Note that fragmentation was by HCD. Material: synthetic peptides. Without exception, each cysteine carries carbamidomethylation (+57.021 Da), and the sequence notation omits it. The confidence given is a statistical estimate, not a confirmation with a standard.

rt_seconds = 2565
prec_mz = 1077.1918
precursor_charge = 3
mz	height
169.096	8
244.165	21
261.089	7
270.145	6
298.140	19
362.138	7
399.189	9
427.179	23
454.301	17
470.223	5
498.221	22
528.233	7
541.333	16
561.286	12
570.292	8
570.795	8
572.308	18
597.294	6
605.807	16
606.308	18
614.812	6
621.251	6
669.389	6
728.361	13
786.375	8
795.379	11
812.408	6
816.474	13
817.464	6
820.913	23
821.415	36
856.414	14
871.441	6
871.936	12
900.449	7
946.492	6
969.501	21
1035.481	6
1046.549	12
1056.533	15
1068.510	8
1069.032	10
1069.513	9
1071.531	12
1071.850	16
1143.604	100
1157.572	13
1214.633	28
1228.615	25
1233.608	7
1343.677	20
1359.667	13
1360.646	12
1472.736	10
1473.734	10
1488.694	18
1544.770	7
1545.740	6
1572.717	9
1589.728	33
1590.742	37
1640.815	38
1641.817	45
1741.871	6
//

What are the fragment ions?
244.17 (y2), 454.30 (y4), 541.33 (y5), 669.39 (y6), 816.47 (y7), 1046.55 (y9), 1143.60 (y10), 572.31 (y10++), 1214.63 (y11), 1343.68 (y12), 1472.74 (y13), 1640.82 (y15), 820.91 (y15++), 1741.87 (y16), 871.44 (y16++), 728.36 (b6), 856.41 (b7), 969.50 (b8), 1056.53 (b9), 1157.57 (b10), 1228.62 (b11), 614.81 (b11++), 1359.67 (b12), 1488.69 (b13), 1589.73 (b14), 795.38 (b14++), 812.41 (y15-NH3++), 570.29 (b10-H2O++), 605.81 (b11-H2O++), 606.31 (b11-NH3++), 1572.72 (b14-NH3), 786.38 (b14-H2O++), 1035.48 (b19-NH3++), 1071.53 (parent-NH3+++), 169.10 (int(PA)), 261.09 (int(ME)), 270.15 (int(TPA)), 298.14 (int(PAE)), 362.14 (int(MET)), 399.19 (int(ETPA)), 427.18 (int(PAEE)), 498.22 (int(PAEEA)), 570.80 (b10-H2O++ iso1), 821.42 (y15++ iso1), 871.94 (y16++ iso1), 1473.73 (y13 iso1), 1590.74 (b14 iso1), 1641.82 (y15 iso1)

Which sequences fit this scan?
EEARELQLSTAMETPAEEAPTEFQSPLPK
Match confidence: firm
Next best: none close

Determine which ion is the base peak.
The signal at m/z 1143.604 corresponds to y10, namely the last 10 residues (PTEFQSPLPK), charge 1+.

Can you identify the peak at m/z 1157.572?
m/z 1157.572 is b10: the first 10 residues (EEARELQLST), charge 1+.

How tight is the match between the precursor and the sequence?
Error +1.2 ppm vs. calculated m/z 1077.1905.

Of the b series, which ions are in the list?
b6, b7, b8, b9, b10, b11, b12, b13 and b14.